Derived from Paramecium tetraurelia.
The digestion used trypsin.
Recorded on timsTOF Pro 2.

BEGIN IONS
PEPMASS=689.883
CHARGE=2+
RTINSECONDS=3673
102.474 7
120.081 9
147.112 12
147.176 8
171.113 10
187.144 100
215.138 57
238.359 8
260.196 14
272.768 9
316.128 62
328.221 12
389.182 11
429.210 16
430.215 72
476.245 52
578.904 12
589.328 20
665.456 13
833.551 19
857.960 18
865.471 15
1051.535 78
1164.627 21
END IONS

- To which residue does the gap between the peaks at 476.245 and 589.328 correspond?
  The distance between the peaks is 113.083, which fits the residue mass of leucine or isoleucine (L/I), 113.084.

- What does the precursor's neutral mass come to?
  Evaluating 2 × (m/z − 1.00728) gives 1377.751 Da.

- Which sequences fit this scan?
  TLLGEYIISQNK
Posterior probability: 0.99

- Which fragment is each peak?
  {"y1": 147.112, "y4": 476.245, "y5": 589.328, "y7": 865.471, "y9": 1051.535, "y10": 1164.627, "b2": 215.138, "b3": 328.221, "a2": 187.144, "int. LG": 171.113}

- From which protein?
  Leucine carboxyl methyltransferase 1 (GSPATT00023687001, A0E5E3), residues 126 to 137.